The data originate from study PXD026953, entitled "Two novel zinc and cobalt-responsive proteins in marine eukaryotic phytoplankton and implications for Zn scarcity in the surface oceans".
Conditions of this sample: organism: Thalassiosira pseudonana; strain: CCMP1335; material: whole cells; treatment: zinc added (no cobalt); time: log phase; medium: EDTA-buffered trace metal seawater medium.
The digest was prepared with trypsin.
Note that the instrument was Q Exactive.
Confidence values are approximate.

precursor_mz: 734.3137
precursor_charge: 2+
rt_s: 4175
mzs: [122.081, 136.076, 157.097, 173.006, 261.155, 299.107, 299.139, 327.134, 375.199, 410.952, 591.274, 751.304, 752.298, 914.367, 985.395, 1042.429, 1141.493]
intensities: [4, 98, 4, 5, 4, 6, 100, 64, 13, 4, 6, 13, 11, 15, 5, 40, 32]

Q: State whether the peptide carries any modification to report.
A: Affirmative: carbamidomethylation on C7.

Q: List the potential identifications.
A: YYVGAYC[Carbamidomethyl]SENGGK (99%)

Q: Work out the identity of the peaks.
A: immonium Y at 136.076 | int(VG) at 157.097 | y_3 at 261.155 | a_2 at 299.139 | b_2 at 327.134 | y_4 at 375.199 | y_6 at 591.274 | y_7 at 751.304 | y_8 at 914.367 | y_10 at 1042.429 | y_11 at 1141.493

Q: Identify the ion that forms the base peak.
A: At m/z 299.139: a_2, corresponding to the first 2 residues (YY), charge 1+, minus CO.

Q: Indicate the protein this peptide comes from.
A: Uncharacterized protein (THAPSDRAFT_24711, B8CBQ9, Thalassiosira pseudonana), residues 219 to 231.

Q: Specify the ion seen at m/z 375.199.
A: m/z 375.199 is y_4: the last 4 residues (NGGK), charge 1+.

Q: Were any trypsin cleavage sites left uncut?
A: There are none.